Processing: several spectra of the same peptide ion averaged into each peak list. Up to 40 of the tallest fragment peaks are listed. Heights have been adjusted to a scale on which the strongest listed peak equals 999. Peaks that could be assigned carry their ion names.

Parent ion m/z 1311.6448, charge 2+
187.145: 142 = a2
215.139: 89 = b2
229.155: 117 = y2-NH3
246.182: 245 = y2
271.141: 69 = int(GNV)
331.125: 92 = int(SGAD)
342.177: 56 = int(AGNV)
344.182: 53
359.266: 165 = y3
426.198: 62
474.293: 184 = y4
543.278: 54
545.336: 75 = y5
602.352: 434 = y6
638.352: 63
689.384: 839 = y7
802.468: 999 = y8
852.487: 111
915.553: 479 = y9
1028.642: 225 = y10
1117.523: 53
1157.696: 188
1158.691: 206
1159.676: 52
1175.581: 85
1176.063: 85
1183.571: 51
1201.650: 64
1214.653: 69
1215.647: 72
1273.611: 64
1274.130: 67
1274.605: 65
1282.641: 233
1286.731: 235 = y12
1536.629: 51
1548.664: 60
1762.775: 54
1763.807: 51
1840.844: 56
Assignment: TIC[+57.0215]AGNVVTGEMCEELILSGADIVK
Reliability: confident
Chemical formula: C110H188N28O39S3 | Theoretical neutral mass: 2621.2751 Da | Intensity explained: 69% | Bonds covered: 11 of 24 | From protein: GMP reductase (guaC, P60560) | Protein positions: 153-177 | Protein's organism: Escherichia coli | Order not shown by the fragments: T1-I2, C3-C13, V24-K25

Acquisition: Taxonomy: Escherichia coli. Peptide fragmentation: HCD.